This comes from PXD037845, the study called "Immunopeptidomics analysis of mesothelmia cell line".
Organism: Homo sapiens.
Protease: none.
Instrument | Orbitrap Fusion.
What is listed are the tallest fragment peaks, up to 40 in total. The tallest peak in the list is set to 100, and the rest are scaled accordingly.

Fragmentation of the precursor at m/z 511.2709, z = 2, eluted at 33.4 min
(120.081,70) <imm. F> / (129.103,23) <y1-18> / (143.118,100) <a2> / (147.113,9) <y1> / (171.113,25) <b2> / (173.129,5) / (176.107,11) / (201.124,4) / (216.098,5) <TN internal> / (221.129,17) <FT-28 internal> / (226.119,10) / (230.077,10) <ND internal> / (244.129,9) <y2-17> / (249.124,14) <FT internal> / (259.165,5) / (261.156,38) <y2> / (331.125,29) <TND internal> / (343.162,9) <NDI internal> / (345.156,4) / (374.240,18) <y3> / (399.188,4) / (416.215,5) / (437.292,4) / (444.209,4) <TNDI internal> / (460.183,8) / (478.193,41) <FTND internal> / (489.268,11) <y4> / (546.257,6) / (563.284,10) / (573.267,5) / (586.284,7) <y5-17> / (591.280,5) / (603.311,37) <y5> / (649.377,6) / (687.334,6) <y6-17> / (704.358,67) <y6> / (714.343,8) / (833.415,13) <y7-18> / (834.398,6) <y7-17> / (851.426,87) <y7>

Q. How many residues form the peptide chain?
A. The peptide has 9 residues.

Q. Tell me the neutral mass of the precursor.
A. 1020.527 Da, obtained as 2 × (m/z − 1.00728).

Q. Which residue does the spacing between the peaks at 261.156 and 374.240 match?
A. gap=113.084; residue=leucine or isoleucine (L/I); residue mass=113.084

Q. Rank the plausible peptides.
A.
- AVFTNDINK (confidence 99%)

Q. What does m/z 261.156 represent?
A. At m/z 261.156 the ion is y2, which denotes the last 2 residues (NK), charge 1+.

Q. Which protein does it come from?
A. Retinal dehydrogenase 2 (ALDH1A2, O94788), residues 448 to 456.

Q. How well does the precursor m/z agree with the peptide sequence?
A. Since the calculated m/z is 511.2693, the error works out to +3.2 ppm.